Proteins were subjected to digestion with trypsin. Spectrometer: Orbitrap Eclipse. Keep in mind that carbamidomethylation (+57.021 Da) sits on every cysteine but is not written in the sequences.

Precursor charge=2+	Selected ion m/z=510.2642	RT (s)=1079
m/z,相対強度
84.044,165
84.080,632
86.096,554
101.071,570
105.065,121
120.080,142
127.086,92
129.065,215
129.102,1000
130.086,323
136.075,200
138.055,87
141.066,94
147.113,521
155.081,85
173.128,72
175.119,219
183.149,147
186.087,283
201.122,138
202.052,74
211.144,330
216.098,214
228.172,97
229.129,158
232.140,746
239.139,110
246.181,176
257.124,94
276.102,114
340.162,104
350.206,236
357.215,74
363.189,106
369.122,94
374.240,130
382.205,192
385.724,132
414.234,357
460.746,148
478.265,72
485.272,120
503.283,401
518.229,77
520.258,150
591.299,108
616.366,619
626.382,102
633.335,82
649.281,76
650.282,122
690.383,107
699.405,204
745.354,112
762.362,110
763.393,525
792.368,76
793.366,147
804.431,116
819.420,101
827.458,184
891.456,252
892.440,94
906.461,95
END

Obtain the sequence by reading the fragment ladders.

Precursor neutral mass is 1018.514 Da (m/z 510.2642, charge state 2+).

For the y series, read from the C-terminus and start from water plus a proton (19.018):
y1 147.113: +128.095 = K
y2 246.181: +99.068 = V
y3 374.240: +128.059 = Q
y4 503.283: +129.043 = E
y5 616.366: +113.083 = L/I
y ion 891.456: +275.090 = maybe M(+15.99) + Q; order not shown
From the end of the y ladder to the whole peptide (MH+): 128.07 = maybe Q, or A + G; order not shown

b-ion ladder, read starting at the N-terminus, from a single proton (1.007):
b ion 129.065: +128.058 = maybe Q, or A + G; order not shown
b ion 186.087: +57.022 = G
b ion 257.124: +71.037 = A

Given the precursor mass, the b ion at 257.124 and the y ion at 616.366 break bonds that are 147.04 apart: M(+15.99)

What the steps support is [gap 128.058]GAM[+15.9949]LEQVK; they leave the rest open. Leu and Ile weigh the same, so both are written L.

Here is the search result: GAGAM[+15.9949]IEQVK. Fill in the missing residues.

GA accounts for the 128.058 gap (calc. 128.059).
Total: 1018.512 Da calculated, 1018.514 Da from the precursor.

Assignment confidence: almost certain
Fragment assignments: 84.044 immonium E-H2O, 84.080 immonium K-NH3, 86.096 immonium L/I, 101.071 a2, 129.065 b2, 129.102 y1-H2O, 130.086 y1-NH3, 147.113 y1, 186.087 b3, 228.172 y2-H2O, 229.129 a4, 246.181 y2, 257.124 b4, 276.102 int. GAM[+15.9949], 340.162 b5-CH4SO, 350.206 y6-CH4SO²⁺, 357.215 y3-NH3, 374.240 y3, 382.205 y6²⁺, 478.265 p-CH4SO²⁺, 485.272 y4-H2O, 503.283 y4, 518.229 int. M[+15.9949]IEQ, 616.366 y5, 699.405 y6-CH4SO, 827.458 y8-CH4SO, 891.456 y8